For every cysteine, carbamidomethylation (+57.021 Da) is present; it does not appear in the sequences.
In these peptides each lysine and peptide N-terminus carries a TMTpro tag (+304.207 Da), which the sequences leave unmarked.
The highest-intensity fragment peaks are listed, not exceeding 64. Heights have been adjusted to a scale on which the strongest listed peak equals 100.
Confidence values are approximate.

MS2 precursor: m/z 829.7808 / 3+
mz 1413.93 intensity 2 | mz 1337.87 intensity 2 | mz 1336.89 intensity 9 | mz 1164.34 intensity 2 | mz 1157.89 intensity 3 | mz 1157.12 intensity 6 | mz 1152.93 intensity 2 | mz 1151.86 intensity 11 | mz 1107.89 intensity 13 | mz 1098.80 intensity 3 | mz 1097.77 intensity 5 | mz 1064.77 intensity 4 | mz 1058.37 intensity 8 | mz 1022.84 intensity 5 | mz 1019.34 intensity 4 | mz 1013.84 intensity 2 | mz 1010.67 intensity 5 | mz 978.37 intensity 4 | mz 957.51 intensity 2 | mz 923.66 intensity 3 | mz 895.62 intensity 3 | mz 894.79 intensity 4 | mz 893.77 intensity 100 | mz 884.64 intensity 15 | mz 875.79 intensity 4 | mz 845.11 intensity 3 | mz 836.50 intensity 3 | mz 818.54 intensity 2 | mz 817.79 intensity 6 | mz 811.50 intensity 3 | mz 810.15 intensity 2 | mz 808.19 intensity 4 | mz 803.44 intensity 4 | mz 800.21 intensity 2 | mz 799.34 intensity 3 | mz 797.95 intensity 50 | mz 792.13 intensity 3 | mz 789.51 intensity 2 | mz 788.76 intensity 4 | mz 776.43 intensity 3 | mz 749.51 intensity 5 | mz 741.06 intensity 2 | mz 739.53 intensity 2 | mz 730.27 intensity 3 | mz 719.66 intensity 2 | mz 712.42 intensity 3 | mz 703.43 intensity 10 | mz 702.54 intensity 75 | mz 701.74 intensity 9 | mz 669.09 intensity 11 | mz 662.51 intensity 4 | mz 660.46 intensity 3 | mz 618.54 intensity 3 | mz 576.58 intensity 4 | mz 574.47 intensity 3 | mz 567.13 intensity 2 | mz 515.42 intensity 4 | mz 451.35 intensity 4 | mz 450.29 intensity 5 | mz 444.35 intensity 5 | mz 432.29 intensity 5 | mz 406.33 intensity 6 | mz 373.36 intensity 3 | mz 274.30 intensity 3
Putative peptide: TPAQPPPASPAASSSSSFAAVVR (firm, 99%)
Modifications: only the fixed ones
Elemental formula: C103[13C]7H176N28[15N]2O35
Mass error: +4.7 ppm
Cleavages seen: 15 of 22
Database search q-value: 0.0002
Taxon: Homo sapiens
Precursor neutral mass: 2486.321 Da
Fragment ions:
893.77  y19++
702.54  b4+
884.64  y19-H2O++
1107.89  b21++
1151.86  b9+
669.09  y14++
703.43  b4+ M+1
1336.89  y14+
1058.37  b20++
406.33  b1+
1097.77  y11+
1022.84  b19++
1010.67  y10+
749.51  y7+
444.35  y4+
662.51  y6+
515.42  y5+
1064.77  b8+
923.66  y9+
274.30  y2+
845.11  y18++
574.47  b3+
373.36  y3+
712.42  y15++
957.51  y20++
818.54  y8-H2O+
1152.93  b9+ M+1
1337.87  y14+ M+1

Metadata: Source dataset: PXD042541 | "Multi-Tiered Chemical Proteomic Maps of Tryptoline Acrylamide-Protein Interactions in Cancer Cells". Organism of origin: Homo sapiens. Sample details: strain: Ramos; material: cells. The protein sample was treated with trypsin for digestion. Fragmentation = CID. The fragment scans are low resolution (about ±0.5 m/z).